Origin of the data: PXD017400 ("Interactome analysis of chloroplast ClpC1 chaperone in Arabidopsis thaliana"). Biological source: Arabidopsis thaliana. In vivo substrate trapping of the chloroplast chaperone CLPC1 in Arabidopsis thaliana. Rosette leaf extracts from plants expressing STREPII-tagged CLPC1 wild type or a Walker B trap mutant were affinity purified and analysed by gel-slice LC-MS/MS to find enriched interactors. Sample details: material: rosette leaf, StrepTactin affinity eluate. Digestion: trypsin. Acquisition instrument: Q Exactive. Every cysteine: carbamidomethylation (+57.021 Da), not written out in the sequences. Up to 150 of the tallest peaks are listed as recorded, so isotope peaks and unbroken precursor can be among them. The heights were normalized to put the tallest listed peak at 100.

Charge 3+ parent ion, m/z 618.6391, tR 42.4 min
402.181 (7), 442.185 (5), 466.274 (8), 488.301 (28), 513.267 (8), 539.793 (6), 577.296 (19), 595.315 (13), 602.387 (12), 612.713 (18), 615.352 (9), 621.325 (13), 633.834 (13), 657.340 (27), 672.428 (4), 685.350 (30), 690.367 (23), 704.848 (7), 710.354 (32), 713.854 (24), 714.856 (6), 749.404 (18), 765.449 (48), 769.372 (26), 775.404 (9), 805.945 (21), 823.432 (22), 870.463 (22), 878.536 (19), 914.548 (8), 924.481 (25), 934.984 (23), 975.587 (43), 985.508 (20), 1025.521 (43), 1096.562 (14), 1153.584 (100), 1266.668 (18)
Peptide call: GELQCIGATTLDEYRK [50%]; alternatively GELQCIGATTIDEYRK [50%]
Precursor neutral mass: 1852.895 Da
Matched peaks (best match): 402.181 int. LQC; 466.274 y3; 513.267 y8^2; 577.296 y10^2; 595.315 y4; 633.834 y11^2; 704.848 y12-H2O^2; 710.354 y5; 713.854 y12^2; 769.372 y13-NH3^2; 823.432 y6; 924.481 y7; 1025.521 y8; 1096.562 y9; 1153.584 y10; 1266.668 y11